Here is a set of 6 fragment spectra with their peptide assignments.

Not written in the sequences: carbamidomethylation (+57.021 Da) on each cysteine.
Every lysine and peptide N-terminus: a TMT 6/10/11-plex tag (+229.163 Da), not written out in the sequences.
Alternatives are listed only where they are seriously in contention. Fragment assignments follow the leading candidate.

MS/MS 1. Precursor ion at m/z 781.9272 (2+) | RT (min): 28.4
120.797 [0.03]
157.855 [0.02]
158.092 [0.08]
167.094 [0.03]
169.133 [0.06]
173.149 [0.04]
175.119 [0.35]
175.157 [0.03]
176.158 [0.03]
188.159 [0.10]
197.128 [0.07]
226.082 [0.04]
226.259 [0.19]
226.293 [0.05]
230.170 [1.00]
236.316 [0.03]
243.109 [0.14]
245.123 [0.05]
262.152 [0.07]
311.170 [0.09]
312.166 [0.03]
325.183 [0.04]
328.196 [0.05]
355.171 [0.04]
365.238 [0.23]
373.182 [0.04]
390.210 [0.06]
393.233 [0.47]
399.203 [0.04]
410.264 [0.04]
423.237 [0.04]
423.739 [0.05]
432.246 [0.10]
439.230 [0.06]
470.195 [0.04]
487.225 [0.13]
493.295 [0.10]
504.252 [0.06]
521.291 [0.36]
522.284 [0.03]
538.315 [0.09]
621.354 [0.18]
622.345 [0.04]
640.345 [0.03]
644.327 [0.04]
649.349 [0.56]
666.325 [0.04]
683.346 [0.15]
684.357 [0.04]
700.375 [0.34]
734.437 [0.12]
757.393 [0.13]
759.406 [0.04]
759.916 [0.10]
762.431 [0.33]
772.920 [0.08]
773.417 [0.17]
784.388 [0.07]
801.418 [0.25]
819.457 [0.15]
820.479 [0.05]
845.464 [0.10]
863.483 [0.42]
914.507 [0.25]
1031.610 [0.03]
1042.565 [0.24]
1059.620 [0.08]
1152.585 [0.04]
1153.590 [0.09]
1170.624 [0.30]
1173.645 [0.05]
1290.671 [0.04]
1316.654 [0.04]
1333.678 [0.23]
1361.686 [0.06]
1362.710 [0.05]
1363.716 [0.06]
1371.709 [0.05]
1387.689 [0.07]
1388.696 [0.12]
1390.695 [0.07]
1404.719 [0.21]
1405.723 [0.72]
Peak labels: 158.09 = y_1-NH3 | 169.13 = internal PV-CO | 175.12 = y_1 | 197.13 = internal PV | 230.17 = whole tag | 243.11 = internal NQ | 245.12 = y_2-NH3 | 262.15 = y_2 | 311.17 = internal PVN | 365.24 = a_1 | 373.18 = y_3-NH3 | 390.21 = y_3 | 393.23 = b_1 | 439.23 = internal PVNQ | 487.23 = y_4-NH3 | 493.30 = a_2 | 504.25 = y_4 | 521.29 = b_2 | 621.35 = a_3 | 649.35 = b_3 | 683.35 = y_6-NH3 | 700.38 = y_6 | 734.44 = a_4 | 762.43 = b_4 | 772.92 = precursor-H2O 2+ | 773.42 = precursor-NH3 2+ | 784.39 = y_7-NH3 | 801.42 = y_7 | 845.46 = b_5-H2O | 863.48 = b_5 | 914.51 = y_8 | 1042.57 = y_9 | 1153.59 = y_10-NH3 | 1170.62 = y_10 | 1173.65 = b_8 | 1371.71 = b_10-NH3
Sequence: YQQITPVNQSR (firm, 99%)
Modified residues: only the fixed ones
Monoisotopic mass: 1561.8415 Da
Explained intensity: 66%
Backbone bonds with an ion: 9 of 10
Protein: Mitogen-activated protein kinase kinase kinase 20 (MAP3K20, Q9NYL2)
Location: 624-634

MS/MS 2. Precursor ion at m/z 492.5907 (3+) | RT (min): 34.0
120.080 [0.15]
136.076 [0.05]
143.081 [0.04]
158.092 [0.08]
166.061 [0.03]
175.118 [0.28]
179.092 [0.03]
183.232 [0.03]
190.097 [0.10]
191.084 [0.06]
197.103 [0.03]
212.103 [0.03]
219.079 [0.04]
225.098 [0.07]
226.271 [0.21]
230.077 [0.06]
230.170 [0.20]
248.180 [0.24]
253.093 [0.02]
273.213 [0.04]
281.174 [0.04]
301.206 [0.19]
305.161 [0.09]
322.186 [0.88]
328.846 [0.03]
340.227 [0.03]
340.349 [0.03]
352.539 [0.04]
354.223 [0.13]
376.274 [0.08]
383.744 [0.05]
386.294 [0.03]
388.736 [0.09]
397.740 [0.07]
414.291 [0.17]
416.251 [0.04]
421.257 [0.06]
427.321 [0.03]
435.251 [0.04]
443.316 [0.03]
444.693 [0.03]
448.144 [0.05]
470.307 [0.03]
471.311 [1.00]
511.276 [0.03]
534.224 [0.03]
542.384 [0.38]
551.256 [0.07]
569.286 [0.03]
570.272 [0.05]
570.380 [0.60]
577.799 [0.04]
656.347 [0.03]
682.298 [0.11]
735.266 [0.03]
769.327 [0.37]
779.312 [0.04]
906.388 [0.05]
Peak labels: 120.08 = imm(F) | 158.09 = y_1-NH3 | 175.12 = y_1 | 191.08 = internal SM-CO | 197.10 = internal HS-CO | 219.08 = internal SM | 225.10 = internal HS | 230.08 = internal ND | 230.17 = whole tag | 273.21 = a_1 | 301.21 = b_1 | 305.16 = y_2-NH3 | 322.19 = y_2 | 354.22 = b_5 2+ | 386.29 = a_2 | 388.74 = b_6-H2O 2+ | 397.74 = b_6 2+ | 414.29 = b_2 | 443.32 = a_3 | 444.69 = y_7-H2O 2+ | 471.31 = b_3 | 511.28 = b_8-H2O 2+ | 534.22 = y_4-NH3 | 542.38 = a_4 | 551.26 = y_4 | 569.29 = b_9-NH3 2+ | 570.38 = b_4 | 577.80 = b_9 2+ | 682.30 = y_5 | 769.33 = y_6 | 906.39 = y_7
Sequence: ALGVHSMNDFR (firm, 99%)
Modified residues: only the fixed ones
Monoisotopic mass: 1474.7554 Da
Explained intensity: 79%
Backbone bonds with an ion: 9 of 10
Protein: Transmembrane protein 242 (TMEM242, Q9NWH2)
Location: 104-114

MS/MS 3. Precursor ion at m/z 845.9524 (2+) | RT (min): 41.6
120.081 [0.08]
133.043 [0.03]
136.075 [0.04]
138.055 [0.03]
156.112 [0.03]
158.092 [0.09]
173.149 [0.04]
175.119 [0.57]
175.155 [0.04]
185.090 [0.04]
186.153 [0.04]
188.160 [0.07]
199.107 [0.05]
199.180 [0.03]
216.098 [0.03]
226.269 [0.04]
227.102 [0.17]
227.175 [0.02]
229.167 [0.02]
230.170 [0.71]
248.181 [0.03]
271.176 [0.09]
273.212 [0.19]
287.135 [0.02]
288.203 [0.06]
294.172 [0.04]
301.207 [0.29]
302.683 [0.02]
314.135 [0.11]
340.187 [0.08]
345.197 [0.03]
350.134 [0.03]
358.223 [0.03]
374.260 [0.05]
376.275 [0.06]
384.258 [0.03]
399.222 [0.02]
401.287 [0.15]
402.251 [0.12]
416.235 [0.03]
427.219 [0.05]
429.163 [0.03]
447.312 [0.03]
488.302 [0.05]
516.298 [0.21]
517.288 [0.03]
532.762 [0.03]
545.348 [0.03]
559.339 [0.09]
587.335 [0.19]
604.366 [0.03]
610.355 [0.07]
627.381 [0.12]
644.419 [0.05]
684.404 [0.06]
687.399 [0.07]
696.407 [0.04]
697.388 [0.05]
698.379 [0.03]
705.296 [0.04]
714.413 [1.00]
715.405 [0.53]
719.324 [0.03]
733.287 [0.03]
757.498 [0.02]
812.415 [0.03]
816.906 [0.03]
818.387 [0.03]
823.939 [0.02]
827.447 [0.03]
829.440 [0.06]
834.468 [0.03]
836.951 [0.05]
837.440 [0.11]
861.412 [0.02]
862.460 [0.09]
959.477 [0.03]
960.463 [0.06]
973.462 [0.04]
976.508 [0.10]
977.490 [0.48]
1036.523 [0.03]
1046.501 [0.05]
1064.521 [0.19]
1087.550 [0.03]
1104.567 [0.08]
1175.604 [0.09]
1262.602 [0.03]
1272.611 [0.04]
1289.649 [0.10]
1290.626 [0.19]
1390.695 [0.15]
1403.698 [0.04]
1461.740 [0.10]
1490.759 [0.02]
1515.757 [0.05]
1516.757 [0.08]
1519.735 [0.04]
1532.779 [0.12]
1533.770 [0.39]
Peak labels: 120.08 = imm(F) | 158.09 = y_1-NH3 | 175.12 = y_1 | 185.09 = internal SP | 199.11 = internal PE-CO | 199.18 = internal IL-CO | 216.10 = internal TN | 227.10 = internal PE | 227.18 = internal IL | 230.17 = whole tag | 271.18 = y_2-NH3 | 273.21 = a_1 | 287.14 = internal TNA | 288.20 = y_2 | 301.21 = b_1 | 314.14 = internal SPE | 340.19 = internal PEI | 350.13 = internal FDS | 374.26 = a_2 | 384.26 = y_3-NH3 | 401.29 = y_3 | 402.25 = b_2 | 427.22 = internal SPEI | 429.16 = internal DSPE | 488.30 = a_3 | 516.30 = b_3 | 559.34 = a_4 | 587.34 = b_4 | 610.36 = y_5-NH3 | 627.38 = y_5 | 696.41 = y_6-H2O | 697.39 = b_5-H2O | 714.41 = y_6 | 812.42 = y_7-NH3 | 829.44 = y_7 | 834.47 = a_6 | 836.95 = precursor-H2O 2+ | 837.44 = precursor-NH3 2+ | 862.46 = b_6 | 959.48 = b_7-H2O | 960.46 = b_7-NH3 | 976.51 = y_8 | 977.49 = b_7 | 1036.52 = a_8 | 1046.50 = b_8-H2O | 1064.52 = b_8 | 1087.55 = y_9-NH3 | 1104.57 = y_9 | 1175.60 = y_10 | 1272.61 = b_10-H2O | 1289.65 = y_11 | 1290.63 = b_10 | 1390.70 = y_12 | 1403.70 = b_11
Sequence: ATNAQFDSPEILR (firm, 99%)
Modified residues: only the fixed ones
Monoisotopic mass: 1689.8889 Da
Explained intensity: 72%
Backbone bonds with an ion: 11 of 12
Protein: Gamma-tubulin complex component 3 (TUBGCP3, Q96CW5)
Location: 607-619

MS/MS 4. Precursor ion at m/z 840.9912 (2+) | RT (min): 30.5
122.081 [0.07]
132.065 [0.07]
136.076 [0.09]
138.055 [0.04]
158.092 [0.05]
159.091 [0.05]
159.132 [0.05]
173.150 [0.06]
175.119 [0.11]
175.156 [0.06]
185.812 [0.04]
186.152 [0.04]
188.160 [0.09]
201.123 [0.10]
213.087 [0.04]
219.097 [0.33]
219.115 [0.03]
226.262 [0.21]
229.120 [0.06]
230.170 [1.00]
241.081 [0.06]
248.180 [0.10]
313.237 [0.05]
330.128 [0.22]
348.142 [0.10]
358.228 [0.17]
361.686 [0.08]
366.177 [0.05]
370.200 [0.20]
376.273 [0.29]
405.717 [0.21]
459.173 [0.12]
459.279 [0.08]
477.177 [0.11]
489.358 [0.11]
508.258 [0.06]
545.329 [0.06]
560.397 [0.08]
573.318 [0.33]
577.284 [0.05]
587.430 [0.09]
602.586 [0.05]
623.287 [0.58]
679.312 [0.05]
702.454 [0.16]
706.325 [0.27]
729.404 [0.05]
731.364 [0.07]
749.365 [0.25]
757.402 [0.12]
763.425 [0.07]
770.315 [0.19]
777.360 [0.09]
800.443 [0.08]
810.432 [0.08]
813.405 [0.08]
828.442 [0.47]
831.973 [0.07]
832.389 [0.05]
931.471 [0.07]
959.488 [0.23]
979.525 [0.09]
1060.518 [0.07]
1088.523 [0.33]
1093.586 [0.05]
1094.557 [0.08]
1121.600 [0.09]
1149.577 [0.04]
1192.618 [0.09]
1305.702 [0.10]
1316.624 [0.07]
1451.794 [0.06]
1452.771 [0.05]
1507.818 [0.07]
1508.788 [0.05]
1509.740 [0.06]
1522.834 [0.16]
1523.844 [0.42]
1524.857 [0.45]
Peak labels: 230.17 = whole tag | 376.27 = y_1 | 489.36 = y_2 | 560.40 = y_3 | 587.43 = b_1 | 702.45 = b_2 | 831.97 = precursor-H2O 2+ | 979.53 = y_6 | 1094.56 = y_7 | 1192.62 = b_6 | 1305.70 = b_7
Sequence: KDCQMALK (good, 90%)
Modified residues: only the fixed ones
Monoisotopic mass: 1679.9671 Da
Explained intensity: 20%
Backbone bonds with an ion: 5 of 7
Protein: Mediator of RNA polymerase II transcription subunit 11 (MED11, Q9P086)
Location: 88-95

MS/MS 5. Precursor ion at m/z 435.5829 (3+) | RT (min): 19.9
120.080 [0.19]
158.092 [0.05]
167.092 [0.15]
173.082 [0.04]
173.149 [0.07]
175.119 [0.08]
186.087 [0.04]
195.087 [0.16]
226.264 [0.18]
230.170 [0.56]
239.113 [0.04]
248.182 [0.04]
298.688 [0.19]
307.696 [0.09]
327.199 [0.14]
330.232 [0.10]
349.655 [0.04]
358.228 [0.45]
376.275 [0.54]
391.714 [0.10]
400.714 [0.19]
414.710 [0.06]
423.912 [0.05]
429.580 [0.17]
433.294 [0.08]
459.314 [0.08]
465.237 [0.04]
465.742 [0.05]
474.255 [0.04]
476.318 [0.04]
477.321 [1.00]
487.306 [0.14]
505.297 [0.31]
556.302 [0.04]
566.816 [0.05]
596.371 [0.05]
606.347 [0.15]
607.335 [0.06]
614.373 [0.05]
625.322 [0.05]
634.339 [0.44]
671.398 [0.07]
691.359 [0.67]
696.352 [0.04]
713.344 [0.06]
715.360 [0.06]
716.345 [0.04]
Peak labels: 120.08 = imm(F) | 167.09 = internal GH-CO | 195.09 = internal GH | 230.17 = whole tag | 239.11 = internal HT | 298.69 = y_3-H2O 2+ | 307.70 = y_3 2+ | 327.20 = y_4-H2O 2+ | 330.23 = a_1 | 358.23 = b_1 | 376.28 = y_1 | 391.71 = y_5-H2O 2+ | 414.71 = b_5 2+ | 429.58 = precursor-H2O 3+ | 459.31 = y_2-H2O | 465.24 = b_6 2+ | 465.74 = y_6-NH3 2+ | 474.26 = y_6 2+ | 477.32 = y_2 | 505.30 = b_2 | 596.37 = y_3-H2O | 606.35 = a_3 | 614.37 = y_3 | 634.34 = b_3 | 671.40 = y_4 | 691.36 = b_4
Sequence: QFEGHTK (firm, 99%)
Modified residues: only the fixed ones
Monoisotopic mass: 1303.7290 Da
Explained intensity: 81%
Backbone bonds with an ion: 6 of 6
Protein: U3 small nucleolar RNA-associated protein 15 homolog (UTP15, Q8TED0)
Location: 117-123

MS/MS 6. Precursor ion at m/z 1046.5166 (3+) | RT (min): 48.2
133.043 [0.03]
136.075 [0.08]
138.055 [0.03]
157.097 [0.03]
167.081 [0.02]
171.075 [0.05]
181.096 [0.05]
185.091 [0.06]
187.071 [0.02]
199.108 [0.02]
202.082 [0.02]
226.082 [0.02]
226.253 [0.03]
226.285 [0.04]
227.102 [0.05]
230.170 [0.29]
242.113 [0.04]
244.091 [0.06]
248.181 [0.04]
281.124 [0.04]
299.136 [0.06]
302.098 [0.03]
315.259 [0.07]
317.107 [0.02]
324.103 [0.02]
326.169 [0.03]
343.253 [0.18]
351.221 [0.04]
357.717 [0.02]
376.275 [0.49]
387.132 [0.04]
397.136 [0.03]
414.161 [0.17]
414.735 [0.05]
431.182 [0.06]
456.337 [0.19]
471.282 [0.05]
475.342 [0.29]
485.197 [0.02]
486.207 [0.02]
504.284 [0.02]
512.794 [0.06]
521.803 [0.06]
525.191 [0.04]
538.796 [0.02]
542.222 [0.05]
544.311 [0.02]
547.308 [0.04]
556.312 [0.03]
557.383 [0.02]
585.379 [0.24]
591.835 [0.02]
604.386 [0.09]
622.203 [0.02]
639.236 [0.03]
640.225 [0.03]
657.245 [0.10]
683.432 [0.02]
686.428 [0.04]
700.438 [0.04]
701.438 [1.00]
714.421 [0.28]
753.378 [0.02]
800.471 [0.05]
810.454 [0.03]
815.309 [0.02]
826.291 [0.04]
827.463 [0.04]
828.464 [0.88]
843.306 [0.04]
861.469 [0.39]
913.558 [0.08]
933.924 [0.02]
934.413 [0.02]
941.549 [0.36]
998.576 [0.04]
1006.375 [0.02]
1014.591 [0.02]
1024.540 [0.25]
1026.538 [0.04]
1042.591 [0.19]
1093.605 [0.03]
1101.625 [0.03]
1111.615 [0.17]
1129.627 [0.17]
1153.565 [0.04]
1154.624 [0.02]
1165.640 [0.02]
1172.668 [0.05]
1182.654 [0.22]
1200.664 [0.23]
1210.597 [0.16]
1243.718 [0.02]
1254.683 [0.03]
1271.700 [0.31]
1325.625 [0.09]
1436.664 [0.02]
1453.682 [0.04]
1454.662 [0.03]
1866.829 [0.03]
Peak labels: 133.04 = imm(C(cam)) | 136.08 = imm(Y) | 157.10 = internal PS-CO | 167.08 = internal PS-H2O | 185.09 = internal PS | 187.07 = internal GE | 199.11 = internal PE-CO | 202.08 = internal SN | 226.08 = internal EN-H2O | 227.10 = internal PE | 230.17 = whole tag | 244.09 = internal EN | 281.12 = internal PSN-H2O | 299.14 = internal PSN | 302.10 = internal DGE | 315.26 = a_1 | 317.11 = internal SND | 324.10 = internal YC | 326.17 = internal PEV | 343.25 = b_1 | 351.22 = y_4 2+ | 376.28 = y_1 | 387.13 = internal CPE | 414.16 = internal PSND | 456.34 = b_2 | 475.34 = y_2 | 542.22 = internal PSNDQ | 557.38 = a_3 | 585.38 = b_3 | 604.39 = y_3 | 657.25 = internal PSNDQD | 683.43 = y_4-H2O | 686.43 = a_4 | 701.44 = y_4 | 714.42 = b_4 | 800.47 = a_5 | 810.45 = b_5-H2O | 828.46 = b_5 | 861.47 = y_5 | 913.56 = a_6 | 933.92 = y_14 2+ | 941.55 = b_6 | 1024.54 = y_6 | 1042.59 = b_7 | 1101.63 = a_8 | 1111.62 = b_8-H2O | 1129.63 = b_8 | 1153.57 = y_7 | 1172.67 = a_9 | 1182.65 = b_9-H2O | 1200.66 = b_9 | 1210.60 = y_8 | 1254.68 = b_10-NH3 | 1271.70 = b_10 | 1325.63 = y_9 | 1436.66 = y_10-NH3 | 1453.68 = y_10 | 1866.83 = y_14
Sequence: IIEENITSAAPSNDQDGEYCPEVK (firm, 99%)
Modified residues: only the fixed ones
Monoisotopic mass: 3136.5276 Da
Explained intensity: 85%
Backbone bonds with an ion: 20 of 23
Protein: SRSF protein kinase 2 (SRPK2, P78362)
Location: 301-324

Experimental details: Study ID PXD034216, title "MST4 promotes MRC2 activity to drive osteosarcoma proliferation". Sample source (organism): Homo sapiens. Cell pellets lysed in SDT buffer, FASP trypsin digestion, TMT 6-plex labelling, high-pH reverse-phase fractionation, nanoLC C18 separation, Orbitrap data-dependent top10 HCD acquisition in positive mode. Sample conditions: strain: SaOS-2; material: osteosarcoma cells; tmt mix: MST4 overexpression and empty vector control, three replicates each. Digestion of the proteins employed trypsin. MS/MS on Orbitrap Fusion, fragmentation by HCD.